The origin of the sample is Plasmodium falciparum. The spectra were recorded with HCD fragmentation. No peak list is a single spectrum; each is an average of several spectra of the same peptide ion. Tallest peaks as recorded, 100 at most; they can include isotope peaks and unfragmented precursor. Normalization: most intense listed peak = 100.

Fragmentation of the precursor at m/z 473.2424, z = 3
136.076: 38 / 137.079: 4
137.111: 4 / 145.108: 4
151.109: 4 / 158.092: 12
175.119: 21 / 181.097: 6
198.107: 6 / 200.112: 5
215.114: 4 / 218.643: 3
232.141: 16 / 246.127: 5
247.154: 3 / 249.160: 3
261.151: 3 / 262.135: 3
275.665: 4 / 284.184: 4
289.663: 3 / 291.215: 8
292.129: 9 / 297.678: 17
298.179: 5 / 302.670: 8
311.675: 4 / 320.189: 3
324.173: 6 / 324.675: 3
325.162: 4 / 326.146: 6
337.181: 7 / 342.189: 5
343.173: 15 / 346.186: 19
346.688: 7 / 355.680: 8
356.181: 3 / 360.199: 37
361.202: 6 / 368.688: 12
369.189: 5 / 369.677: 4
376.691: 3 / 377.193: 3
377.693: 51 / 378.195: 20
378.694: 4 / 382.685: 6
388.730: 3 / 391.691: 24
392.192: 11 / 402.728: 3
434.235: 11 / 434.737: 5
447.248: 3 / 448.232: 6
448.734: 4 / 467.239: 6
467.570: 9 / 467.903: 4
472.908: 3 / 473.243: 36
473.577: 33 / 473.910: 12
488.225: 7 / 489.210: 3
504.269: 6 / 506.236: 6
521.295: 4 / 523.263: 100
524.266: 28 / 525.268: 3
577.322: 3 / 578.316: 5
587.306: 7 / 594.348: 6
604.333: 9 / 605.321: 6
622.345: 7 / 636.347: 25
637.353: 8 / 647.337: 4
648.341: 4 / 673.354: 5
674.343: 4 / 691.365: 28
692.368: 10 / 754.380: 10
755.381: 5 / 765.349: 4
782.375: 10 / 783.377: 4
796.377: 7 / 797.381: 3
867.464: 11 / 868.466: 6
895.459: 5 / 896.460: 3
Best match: [iTRAQ4plex]-RYGTC[Carbamidomethyl]IYQGR
Posterior probability: 0.99
Modifications: an iTRAQ 4-plex tag on the N-terminus and carbamidomethylation on C5 | Molecular formula: C58[13C]3H96N19[15N]O17S | Calculated mass: 1416.7054 Da | Backbone bonds with an ion: 8 of 9 | Order not fixed by the main ion series: Y2-G3
Peak identities:
y4	523.263
Y immonium	136.076
y3	360.199
precursor^3	473.243
precursor^3 isotope	473.577
y4 isotope	524.266
y5	636.347
b5^2	391.691
y1	175.119
y2	232.141
y3-NH3	343.173
y1-NH3	158.092
precursor^3 2nd isotope	473.910
a6	867.464
b5^2 isotope	392.192
a5	754.380
b5	782.375
YQ internal	292.129
b4-H2O	604.333
precursor-NH3^3	467.570
y5 isotope	637.353
b4-H2O^2	302.670
y6	796.377
b4	622.345
y4-NH3	506.236
b5-H2O^2	382.685
b4-NH3	605.321
a4	594.348
b6^2	448.232
y3 isotope	361.202
b3-NH3	504.269
a6 isotope	868.466
precursor-H2O^3	467.239
b6	895.459
y3-H2O	342.189
a5 isotope	755.381
y2-NH3	215.114
b4^2	311.675
b5 isotope	783.377
b1^2	151.109
precursor-NH3^3 isotope	467.903
b3	521.295
intact tag	145.108
b6^2 isotope	448.734
Y immonium isotope	137.079
b5-NH3	765.349
y4 2nd isotope	525.268
b2-NH3	447.248
b3^2	261.151
y6 isotope	797.381
b6 isotope	896.460
y4^2	262.135